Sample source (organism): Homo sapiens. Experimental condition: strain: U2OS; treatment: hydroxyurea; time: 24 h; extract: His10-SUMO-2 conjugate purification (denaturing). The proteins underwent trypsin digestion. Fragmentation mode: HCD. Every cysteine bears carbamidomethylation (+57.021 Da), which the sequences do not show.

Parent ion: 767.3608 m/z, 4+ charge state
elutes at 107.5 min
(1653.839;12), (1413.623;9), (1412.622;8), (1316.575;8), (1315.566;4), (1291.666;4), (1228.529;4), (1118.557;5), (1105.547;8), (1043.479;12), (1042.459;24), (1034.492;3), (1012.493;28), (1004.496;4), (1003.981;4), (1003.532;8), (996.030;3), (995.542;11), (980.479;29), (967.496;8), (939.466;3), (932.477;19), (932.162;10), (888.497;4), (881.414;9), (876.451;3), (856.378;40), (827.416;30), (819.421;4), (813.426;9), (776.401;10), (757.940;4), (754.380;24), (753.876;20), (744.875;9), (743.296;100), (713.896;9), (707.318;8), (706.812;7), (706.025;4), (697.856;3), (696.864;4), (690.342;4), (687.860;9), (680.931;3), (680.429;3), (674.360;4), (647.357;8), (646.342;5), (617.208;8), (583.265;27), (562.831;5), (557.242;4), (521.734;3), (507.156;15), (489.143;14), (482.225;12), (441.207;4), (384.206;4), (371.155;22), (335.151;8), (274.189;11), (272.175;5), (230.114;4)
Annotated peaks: 335.151 y2 +CR | 482.225 y3 +F | 583.265 y4 +T | 743.296 y5 +C | 856.378 y6 +I | 1042.459 y7 +W | 521.734 y7^2 | 1228.529 y9 +GE | 1315.566 y10 +S | 1412.622 y11 +P | 706.812 y11^2 | 1043.479 y17^2 | 384.206 b3 +VFH | 881.414 b7 | 441.207 b7^2 | 980.479 b8 +V | 1291.666 b11 +PTL | 646.342 b11^2 | 696.864 b12^2 +T | 753.876 b13^2 +N | 1653.839 b14 +F | 827.416 b14^2 | 1012.493 b18^2 | 1105.547 b19^2 +W | 1034.492 y17-H2O^2 | 687.860 b12-H2O^2 | 744.875 b13-H2O^2 | 939.466 b17-NH3^2 | 1003.981 b18-NH3^2 | 371.155 internal-PSGE | 557.242 internal-PSGEW | 707.318 y11^2 iso1 | 754.380 b13^2 iso1 | 1316.575 y10 iso1 | 1413.623 y11 iso1
Top hit: VFHLSCHVPTLTNFPSGEWICTFCR at M+1
Probability: 90%
Close rivals: none close
Modifications: only the fixed ones
Elemental formula: C138H201N37O37S3
Theoretical neutral mass: 3064.4146 Da
Intensity explained: 72%
Bond coverage: 15 of 24
From protein: Transcription intermediary factor 1-alpha (TRIM24, O15164)
Residues: 847-871
Measured neutral mass: 3065.414 Da (M+1 peak)
Stretches of unproven order: V1-H3, L4-H7, P9-L11, G17-E18, C24-R25